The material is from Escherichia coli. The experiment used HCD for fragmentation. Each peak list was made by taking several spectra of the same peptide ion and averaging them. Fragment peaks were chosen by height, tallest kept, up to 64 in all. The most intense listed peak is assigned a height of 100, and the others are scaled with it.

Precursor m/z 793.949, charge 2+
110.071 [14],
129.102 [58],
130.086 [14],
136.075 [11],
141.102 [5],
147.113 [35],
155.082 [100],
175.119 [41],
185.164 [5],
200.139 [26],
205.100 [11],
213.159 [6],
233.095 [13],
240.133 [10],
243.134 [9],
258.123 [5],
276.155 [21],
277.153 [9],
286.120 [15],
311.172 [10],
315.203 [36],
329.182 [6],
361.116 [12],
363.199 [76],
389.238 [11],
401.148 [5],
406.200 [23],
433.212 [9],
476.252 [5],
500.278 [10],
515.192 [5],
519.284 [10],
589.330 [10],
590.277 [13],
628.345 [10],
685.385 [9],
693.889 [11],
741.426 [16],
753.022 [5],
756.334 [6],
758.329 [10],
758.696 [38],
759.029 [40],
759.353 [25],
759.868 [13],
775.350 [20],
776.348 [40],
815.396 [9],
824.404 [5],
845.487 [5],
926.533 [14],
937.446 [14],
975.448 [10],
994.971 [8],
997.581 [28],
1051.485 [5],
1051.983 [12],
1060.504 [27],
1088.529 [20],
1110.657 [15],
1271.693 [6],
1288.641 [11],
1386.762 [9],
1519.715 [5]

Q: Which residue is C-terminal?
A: Lysine, written K.

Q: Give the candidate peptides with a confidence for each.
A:
- AKEFIAK[+58.0055]LQANPAK | 0.99

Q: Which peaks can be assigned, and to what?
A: y1-H2O+ = 129.102 | y1-NH3+ = 130.086 | y1+ = 147.113 | b2+ = 200.139 | b3-H2O+ = 311.172 | y3+ = 315.203 | b3+ = 329.182 | b4+ = 476.252 | y5+ = 500.278 | b5+ = 589.330 | y6+ = 628.345 | b12++ = 685.385 | y7+ = 741.426

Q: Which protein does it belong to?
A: Transketolase 1 (tktA, P27302), residues 341 to 354.

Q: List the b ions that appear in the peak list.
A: b2, b3, b4, b5 and b12.

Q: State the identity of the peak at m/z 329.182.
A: mz=329.182; ion=b3+; description=the first 3 residues (AKE), charge 1+

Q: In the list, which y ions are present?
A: y1, y3, y5, y6 and y7.